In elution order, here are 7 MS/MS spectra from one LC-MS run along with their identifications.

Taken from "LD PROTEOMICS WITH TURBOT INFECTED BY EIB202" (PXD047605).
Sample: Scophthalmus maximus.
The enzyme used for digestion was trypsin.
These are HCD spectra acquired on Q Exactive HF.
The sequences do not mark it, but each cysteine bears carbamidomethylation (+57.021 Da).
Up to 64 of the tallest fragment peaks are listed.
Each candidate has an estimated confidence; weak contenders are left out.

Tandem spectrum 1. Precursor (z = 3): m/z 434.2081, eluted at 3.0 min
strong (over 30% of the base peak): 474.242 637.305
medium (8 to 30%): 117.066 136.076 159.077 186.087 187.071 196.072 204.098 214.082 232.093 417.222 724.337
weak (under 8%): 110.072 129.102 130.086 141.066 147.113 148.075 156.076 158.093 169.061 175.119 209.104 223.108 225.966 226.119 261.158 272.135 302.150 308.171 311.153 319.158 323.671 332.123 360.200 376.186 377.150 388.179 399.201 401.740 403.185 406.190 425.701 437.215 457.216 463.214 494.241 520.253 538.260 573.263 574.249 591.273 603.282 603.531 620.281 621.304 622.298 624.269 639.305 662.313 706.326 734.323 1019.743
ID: HAVETTAQSDNK
Match probability: 90%
Modifications: none | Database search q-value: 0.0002
Assigned peaks: [(147.113, "y1"), (261.158, "y2"), (376.186, "y3"), (463.214, "y4"), (591.273, "y5"), (662.313, "y6"), (209.104, "b2"), (308.171, "b3"), (437.215, "b4"), (538.260, "b5"), (639.305, "b6"), (129.102, "y1-18"), (130.086, "y1-17"), (223.108, "y4-18^2"), (573.263, "y5-18"), (574.249, "y5-17"), (520.253, "b5-18"), (621.304, "b6-18"), (311.153, "b6-18^2"), (110.072, "immonium H")]

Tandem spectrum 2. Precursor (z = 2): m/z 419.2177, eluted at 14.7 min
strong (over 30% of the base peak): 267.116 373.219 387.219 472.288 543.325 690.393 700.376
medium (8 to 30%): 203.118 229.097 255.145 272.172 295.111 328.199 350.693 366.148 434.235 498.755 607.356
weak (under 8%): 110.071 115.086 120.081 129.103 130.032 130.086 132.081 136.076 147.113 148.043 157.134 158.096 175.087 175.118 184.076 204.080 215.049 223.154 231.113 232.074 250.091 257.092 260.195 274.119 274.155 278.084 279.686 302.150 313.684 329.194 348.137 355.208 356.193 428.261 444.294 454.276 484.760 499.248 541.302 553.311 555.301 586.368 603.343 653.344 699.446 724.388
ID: M[Oxidation]FAVTPR
Match probability: 99%
Modifications: oxidation on M1 | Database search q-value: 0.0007
Assigned peaks: [(175.118, "y1"), (272.172, "y2"), (373.219, "y3"), (472.288, "y4"), (543.325, "y5"), (690.393, "y6"), (295.111, "b2"), (366.148, "b3"), (255.145, "y2-17"), (355.208, "y3-18"), (356.193, "y3-17"), (454.276, "y4-18"), (231.113, "b2-64"), (302.150, "b3-64"), (348.137, "b3-18"), (267.116, "a2"), (387.219, "precursor-64^2"), (120.081, "immonium F")]

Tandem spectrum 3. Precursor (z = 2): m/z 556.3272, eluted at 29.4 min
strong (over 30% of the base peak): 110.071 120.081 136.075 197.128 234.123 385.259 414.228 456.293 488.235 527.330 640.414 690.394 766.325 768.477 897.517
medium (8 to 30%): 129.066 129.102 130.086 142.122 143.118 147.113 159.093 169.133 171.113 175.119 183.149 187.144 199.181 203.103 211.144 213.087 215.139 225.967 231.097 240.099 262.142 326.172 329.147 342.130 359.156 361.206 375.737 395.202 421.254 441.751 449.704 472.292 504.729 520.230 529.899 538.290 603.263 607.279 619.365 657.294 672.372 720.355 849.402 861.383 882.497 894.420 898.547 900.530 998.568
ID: LTEQLAAPLR
Match probability: 99%
Modifications: none | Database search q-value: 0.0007
Assigned peaks: [(175.119, "y1"), (385.259, "y3"), (456.293, "y4"), (527.330, "y5"), (640.414, "y6"), (768.477, "y7"), (897.517, "y8"), (998.568, "y9"), (215.139, "b2"), (197.128, "b2-18"), (326.172, "b3-18"), (187.144, "a2"), (359.156, "TEQ internal")]

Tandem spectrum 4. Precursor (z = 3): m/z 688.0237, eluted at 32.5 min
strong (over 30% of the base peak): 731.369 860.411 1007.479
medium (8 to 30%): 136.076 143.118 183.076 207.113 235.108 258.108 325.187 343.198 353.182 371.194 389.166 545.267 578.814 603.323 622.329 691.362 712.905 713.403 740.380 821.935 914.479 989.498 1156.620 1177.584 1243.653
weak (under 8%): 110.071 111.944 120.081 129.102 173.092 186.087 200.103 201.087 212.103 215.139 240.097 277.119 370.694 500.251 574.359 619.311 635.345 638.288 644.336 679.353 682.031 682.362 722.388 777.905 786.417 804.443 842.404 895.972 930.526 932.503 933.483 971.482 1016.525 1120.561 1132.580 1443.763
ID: AYGQAQSISPEDIQALKDK
Match probability: 90%
Modifications: none | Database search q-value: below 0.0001
Assigned peaks: [(574.359, "y5"), (930.526, "y8"), (1156.620, "y10"), (578.814, "y10^2"), (1243.653, "y11"), (622.329, "y11^2"), (1443.763, "y13"), (722.388, "y13^2"), (786.417, "y14^2"), (821.935, "y15^2"), (914.479, "y17^2"), (235.108, "b2"), (129.102, "y1-18"), (343.198, "y6-17^2"), (777.905, "y14-17^2"), (207.113, "a2"), (136.076, "immonium Y")]
Looks chimeric with: GTLGDGHPVVIYLHGNVGTR/3 at m/z 688.03, with y6 603.323, b7 638.288, y7 740.380, b10 933.483, y9 1016.525

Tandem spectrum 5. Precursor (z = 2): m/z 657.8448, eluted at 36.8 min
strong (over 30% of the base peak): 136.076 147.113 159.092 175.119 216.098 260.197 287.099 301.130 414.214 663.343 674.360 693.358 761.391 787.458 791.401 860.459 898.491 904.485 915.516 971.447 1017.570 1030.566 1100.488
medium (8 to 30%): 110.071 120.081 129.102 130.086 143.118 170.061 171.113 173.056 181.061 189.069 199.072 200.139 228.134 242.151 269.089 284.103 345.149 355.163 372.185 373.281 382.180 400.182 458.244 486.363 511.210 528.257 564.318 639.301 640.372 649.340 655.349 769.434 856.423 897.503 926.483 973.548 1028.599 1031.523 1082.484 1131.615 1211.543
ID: DGNLQEGDIILK
Match probability: 90%
Modifications: none | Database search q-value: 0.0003
Assigned peaks: [(147.113, "y1"), (260.197, "y2"), (373.281, "y3"), (486.363, "y4"), (787.458, "y7"), (915.516, "y8"), (1028.599, "y9"), (173.056, "b2"), (287.099, "b3"), (400.182, "b4"), (129.102, "y1-18"), (130.086, "y1-17"), (897.503, "y8-18"), (898.491, "y8-17"), (269.089, "b3-18"), (511.210, "b5-17"), (372.185, "a4"), (649.340, "precursor-17^2")]

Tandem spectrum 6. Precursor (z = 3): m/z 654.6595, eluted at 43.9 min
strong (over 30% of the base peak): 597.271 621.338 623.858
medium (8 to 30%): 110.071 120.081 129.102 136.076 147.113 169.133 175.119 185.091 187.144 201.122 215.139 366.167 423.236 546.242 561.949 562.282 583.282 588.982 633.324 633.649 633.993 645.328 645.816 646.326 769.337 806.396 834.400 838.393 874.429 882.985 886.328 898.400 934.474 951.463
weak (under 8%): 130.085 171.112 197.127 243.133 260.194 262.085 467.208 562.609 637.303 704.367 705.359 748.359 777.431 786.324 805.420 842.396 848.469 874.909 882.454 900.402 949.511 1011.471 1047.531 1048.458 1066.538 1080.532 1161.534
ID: TLHDELEIIEGM[Oxidation]KFDR
Match probability: 90%
Modifications: oxidation on M12 | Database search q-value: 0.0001
Assigned peaks: [(175.119, "y1"), (898.400, "y7"), (874.429, "y14^2"), (583.282, "y14^3"), (215.139, "b2"), (838.393, "b7"), (951.463, "b8"), (197.127, "b2-18"), (187.144, "a2"), (633.324, "precursor-64^3"), (110.071, "immonium H"), (120.081, "immonium F")]

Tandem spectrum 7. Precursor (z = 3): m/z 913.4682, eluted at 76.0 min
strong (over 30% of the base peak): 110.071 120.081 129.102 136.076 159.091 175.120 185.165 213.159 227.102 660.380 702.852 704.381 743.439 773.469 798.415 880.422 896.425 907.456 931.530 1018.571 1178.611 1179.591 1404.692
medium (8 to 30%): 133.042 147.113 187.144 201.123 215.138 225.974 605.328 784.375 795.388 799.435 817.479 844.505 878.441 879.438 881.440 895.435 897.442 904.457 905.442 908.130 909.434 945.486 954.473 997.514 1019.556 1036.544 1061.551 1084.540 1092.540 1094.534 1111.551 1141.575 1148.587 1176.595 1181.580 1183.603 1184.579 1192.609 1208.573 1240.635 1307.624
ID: VLTYQVLAQCGTPECSSAIMQILR
Match probability: 90%
Modifications: only the fixed ones | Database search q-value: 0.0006
Assigned peaks: [(175.120, "y1"), (660.380, "y5"), (773.469, "y6"), (844.505, "y7"), (931.530, "y8"), (1018.571, "y9"), (1178.611, "y10"), (1307.624, "y11"), (1404.692, "y12"), (702.852, "y12^2"), (213.159, "b2"), (605.328, "b5"), (817.479, "b7"), (1176.595, "b10"), (185.165, "a2"), (907.456, "precursor-18^3"), (133.042, "immonium C(cam)"), (136.076, "immonium Y")]